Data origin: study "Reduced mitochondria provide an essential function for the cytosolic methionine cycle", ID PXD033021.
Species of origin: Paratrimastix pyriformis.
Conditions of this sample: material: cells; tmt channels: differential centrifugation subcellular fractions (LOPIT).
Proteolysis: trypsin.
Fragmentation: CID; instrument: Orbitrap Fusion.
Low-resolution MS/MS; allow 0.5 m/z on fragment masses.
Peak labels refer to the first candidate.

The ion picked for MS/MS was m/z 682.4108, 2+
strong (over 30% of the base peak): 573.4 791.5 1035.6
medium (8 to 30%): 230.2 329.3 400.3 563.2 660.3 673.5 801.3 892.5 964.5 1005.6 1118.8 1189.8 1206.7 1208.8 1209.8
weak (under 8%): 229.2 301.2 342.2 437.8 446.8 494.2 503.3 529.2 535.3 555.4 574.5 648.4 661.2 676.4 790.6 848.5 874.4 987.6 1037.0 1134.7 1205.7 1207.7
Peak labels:
573.4 y5
801.3 y7
964.5 y8
1035.6 y9
329.3 b1
400.3 b2
563.2 b3
676.4 b4
791.5 b5
892.5 b6
1005.6 b7
1118.8 b8
1189.8 b9
229.2 y2-NH3
342.2 y3-NH3
555.4 y5-H2O
874.4 b6-H2O
987.6 b7-H2O
301.2 a1
535.3 a3
648.4 a4
673.5 precursor-H2O^2
574.5 y5 iso1
Peptide call: [TMT6plex]-VAYLDTLLAR, 99%
Modifications: a TMT 6/10/11-plex tag on the N-terminus; Formula: C60[13C]4H107N14[15N]O17; Explained intensity: 80%; Backbone bonds with an ion: 9 of 9; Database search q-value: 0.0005; Taxon: Paratrimastix pyriformis; Neutral mass: 1362.807 Da